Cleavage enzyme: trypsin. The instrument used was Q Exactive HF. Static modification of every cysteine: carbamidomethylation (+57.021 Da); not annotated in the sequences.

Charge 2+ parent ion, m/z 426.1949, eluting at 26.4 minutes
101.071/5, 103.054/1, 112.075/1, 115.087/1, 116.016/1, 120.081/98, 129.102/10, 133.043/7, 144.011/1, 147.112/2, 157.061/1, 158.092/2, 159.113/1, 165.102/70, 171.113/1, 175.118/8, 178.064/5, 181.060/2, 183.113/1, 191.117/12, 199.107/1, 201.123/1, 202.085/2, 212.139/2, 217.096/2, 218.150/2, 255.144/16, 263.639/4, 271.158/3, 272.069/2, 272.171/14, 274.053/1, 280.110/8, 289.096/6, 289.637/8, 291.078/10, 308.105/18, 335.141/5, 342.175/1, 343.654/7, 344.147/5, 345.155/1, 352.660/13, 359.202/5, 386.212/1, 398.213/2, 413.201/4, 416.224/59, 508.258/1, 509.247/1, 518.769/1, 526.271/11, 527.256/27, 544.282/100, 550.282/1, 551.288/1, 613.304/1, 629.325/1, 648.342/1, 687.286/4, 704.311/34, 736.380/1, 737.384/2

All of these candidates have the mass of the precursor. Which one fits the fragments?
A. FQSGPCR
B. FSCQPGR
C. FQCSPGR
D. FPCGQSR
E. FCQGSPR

(E)
How many b and y ions match? 3 for A, 3 for B, 4 for C, 3 for D and 8 for E.

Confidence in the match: 99%
Annotation: y5 = 544.282, F immonium = 120.081, y4 = 416.224, y6 = 704.311, y5-NH3 = 527.256, b2 = 308.105, y2-NH3 = 255.144, y2 = 272.171, y6(2+) = 352.660, y5-H2O = 526.271, a2 = 280.110, y1 = 175.118, C(cam) immonium = 133.043, y6-H2O(2+) = 343.654, CQ internal = 289.096, y6-NH3(2+) = 344.147, y3 = 359.202, Q immonium = 101.071, y6-NH3 = 687.286, y5-H2O(2+) = 263.639, y1-NH3 = 158.092, y4-H2O = 398.213, y3-NH3 = 342.175